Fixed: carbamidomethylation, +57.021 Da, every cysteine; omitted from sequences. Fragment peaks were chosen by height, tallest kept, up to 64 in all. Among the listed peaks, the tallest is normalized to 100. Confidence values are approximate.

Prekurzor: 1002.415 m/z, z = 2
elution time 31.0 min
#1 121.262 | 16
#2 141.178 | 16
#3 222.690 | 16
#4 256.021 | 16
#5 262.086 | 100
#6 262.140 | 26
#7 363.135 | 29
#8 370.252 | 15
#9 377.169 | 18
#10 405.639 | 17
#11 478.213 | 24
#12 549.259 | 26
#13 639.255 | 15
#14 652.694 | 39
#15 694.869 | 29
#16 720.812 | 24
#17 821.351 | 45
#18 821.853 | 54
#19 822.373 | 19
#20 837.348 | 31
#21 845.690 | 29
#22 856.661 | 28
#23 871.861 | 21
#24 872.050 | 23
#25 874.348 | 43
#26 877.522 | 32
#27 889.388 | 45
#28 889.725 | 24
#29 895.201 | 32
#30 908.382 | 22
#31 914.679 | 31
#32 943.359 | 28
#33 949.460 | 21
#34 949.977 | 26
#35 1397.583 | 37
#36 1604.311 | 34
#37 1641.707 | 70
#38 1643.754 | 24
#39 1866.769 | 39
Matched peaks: 262.086 [b2], 262.140 [y2], 363.135 [b3], 377.169 [y3], 478.213 [y4], 549.259 [y5], 821.351 [y17++], 821.853 [y17++ isotope], 837.348 [y8], 874.348 [b9-H2O], 908.382 [y9], 1397.583 [y15], 1641.707 [y17]
Ranked matches:
1. NM(+15.99)TPFGGGNFGAGCAATDDK | 90%
Modifications: oxidation on M2 | Elemental formula: C82H122N24O31S2 | Calculated mass: 2002.8149 Da

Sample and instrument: Protein digestion was performed with trypsin. Acquisition details: instrument LTQ Orbitrap Elite, fragmentation HCD.